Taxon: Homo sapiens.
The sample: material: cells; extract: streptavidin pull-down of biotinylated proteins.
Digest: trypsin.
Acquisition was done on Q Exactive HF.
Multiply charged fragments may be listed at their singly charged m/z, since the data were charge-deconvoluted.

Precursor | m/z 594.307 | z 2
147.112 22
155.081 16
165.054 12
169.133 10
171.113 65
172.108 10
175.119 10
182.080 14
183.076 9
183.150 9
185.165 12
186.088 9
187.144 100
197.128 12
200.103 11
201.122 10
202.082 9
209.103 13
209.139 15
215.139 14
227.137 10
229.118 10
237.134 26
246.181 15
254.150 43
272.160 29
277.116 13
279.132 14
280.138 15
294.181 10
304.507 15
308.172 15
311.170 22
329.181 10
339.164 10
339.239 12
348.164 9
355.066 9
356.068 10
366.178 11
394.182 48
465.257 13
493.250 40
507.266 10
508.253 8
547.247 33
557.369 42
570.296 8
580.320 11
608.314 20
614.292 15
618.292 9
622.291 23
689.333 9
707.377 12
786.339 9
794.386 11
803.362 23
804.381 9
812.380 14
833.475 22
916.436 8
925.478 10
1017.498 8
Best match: GITINAAHVEY, confident, 99%
Share of listed intensity explained: 35%
Bonds covered: 7 of 10
Protein: Elongation factor Tu, mitochondrial (TUFM, P49411)
Organism: Homo sapiens
Order taken from the database: G1-I2, H8-E10
Labelled peaks: b2 171.113 | int. NAAH 394.182 | b3-H2O 254.150 | y4 547.247 | b3 272.160 | y7 803.362 | int. TIN-H2O 311.170 | int. AHV 308.172 | int. AAH 280.138 | y1 182.080 | int. HVE 366.178 | int. TIN 329.181 | y7-NH3 786.339 | int. HVE-H2O 348.164 | y6 689.333 | y5 618.292 | y9 1017.498 | y8 916.436